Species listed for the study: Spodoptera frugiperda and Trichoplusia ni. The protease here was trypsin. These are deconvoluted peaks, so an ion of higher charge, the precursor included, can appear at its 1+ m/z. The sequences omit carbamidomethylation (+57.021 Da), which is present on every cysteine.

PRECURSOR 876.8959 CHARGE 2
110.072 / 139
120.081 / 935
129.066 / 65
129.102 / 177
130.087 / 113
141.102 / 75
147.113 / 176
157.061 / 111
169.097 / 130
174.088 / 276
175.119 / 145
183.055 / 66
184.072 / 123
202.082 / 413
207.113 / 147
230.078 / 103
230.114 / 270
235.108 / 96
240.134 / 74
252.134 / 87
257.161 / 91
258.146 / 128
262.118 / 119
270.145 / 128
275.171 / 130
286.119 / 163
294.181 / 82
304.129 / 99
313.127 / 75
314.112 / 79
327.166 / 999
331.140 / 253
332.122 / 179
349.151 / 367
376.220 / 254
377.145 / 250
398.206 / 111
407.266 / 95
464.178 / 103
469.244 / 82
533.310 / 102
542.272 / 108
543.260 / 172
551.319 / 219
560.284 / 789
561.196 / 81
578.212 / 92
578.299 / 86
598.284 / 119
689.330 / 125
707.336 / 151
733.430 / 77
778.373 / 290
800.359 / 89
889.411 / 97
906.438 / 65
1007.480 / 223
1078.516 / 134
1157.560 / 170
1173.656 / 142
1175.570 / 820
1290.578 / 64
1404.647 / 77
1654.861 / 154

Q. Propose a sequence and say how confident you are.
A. NSFNDPATQAEW(+15.99)TQK, probability 0.90

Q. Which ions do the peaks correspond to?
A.
120.081,imm. F
1175.570,y10
560.284,y4-18
202.082,b2
349.151,b3
778.373,y6
174.088,a2
230.114,internal TQ
376.220,y3
331.140,b3-18
377.145,internal FND
1007.480,y8
332.122,b3-17
129.102,y1-18
147.113,y1
1157.560,y10-18
286.119,internal W(+15.99)T-18
707.336,y5
207.113,internal SF-28
1078.516,y9
275.171,y2
169.097,internal PA
258.146,y2-17
270.145,internal PAT
689.330,y5-18
184.072,b2-18
598.284,internal PATQAE
262.118,internal FN
130.087,y1-17
398.206,internal PATQ
464.178,internal SFND
230.078,internal ND
304.129,internal W(+15.99)T
889.411,y7-17
235.108,internal SF
257.161,y2-18
252.134,internal PAT-18
578.299,y4
469.244,internal PATQA
561.196,b5-17
1404.647,y12
141.102,internal PA-28
906.438,y7

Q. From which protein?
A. LOW QUALITY PROTEIN: myosin heavy chain, non-muscle (LOC118264677, A0A9R0E7Q1, Spodoptera frugiperda), residues 19 to 33; it is shared, with other genes numbering 3.

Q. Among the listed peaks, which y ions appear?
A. y1, y2, y3, y4, y5, y6, y7, y8, y9, y10 and y12.